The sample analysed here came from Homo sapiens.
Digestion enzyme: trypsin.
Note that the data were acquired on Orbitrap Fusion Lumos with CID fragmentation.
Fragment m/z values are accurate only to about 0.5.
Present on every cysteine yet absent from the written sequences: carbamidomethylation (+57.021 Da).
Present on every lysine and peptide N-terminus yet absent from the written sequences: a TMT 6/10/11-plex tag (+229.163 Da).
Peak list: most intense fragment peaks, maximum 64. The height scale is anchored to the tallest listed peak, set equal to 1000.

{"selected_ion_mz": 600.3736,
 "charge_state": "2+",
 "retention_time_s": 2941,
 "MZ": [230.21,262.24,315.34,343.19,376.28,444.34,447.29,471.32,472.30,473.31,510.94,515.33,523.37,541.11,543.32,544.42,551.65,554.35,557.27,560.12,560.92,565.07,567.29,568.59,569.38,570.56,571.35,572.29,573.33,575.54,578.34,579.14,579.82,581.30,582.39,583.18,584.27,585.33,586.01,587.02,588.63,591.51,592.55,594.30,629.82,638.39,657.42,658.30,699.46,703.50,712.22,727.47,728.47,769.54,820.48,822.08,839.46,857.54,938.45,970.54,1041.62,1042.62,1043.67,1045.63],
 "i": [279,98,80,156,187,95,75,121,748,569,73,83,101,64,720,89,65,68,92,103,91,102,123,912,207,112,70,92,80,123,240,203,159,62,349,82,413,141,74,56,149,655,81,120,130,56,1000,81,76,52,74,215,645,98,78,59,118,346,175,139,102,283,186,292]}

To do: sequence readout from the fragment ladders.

Given a precursor m/z of 600.3736 and a charge of 2+, the neutral mass equals 1198.733 Da.

y-ion ladder, read starting at the C-terminus, from H2O plus a proton (19.018):
y1 376.28: +357.26 = K(+229.16)
y 657.42: +281.14 = an unread stretch
y 728.47: +71.05 = A
y 857.54: +129.07 = E
What is left from the last y ion to MH+: 342.20 = L/I with the terminal +229.16

b series read N-terminus first; origin at a proton (1.007):
b1 343.19: +342.18 = L/I with the terminal +229.16
b2 472.30: +129.11 = E
b3 543.32: +71.02 = A
b5 727.47: +184.15 = a mass that would fit A + L/I, or P + S
From: last b ion; to: whole peptide (MH+ - H2O); difference: 454.26 = a mass that would fit K(+229.16) + P

Joining the ladders at b 727.47 and y 376.28: 97.00 = P

Together the steps give LEA(184.15 Da)PK, with each open stretch written as its mass. Mass does not tell L from I, so L stands for either.

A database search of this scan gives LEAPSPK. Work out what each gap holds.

184.15 Da is PS, whose residues add up to 184.085.
Its calculated mass is 1198.733 Da, and the precursor gives 1198.733.

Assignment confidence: 99%
Peaks accounted for: 657.42 -> y4+; 472.30 -> b2+; 543.32 -> b3+; 591.51 -> p-H2O++; 728.47 -> y5+; 857.54 -> y6+; 727.47 -> b5+; 376.28 -> y1+; 343.19 -> b1+; 839.46 -> y6-H2O+; 444.34 -> a2+; 544.42 -> b3+ isotope; 515.33 -> a3+; 658.30 -> y4+ isotope; 315.34 -> a1+; 699.46 -> a5+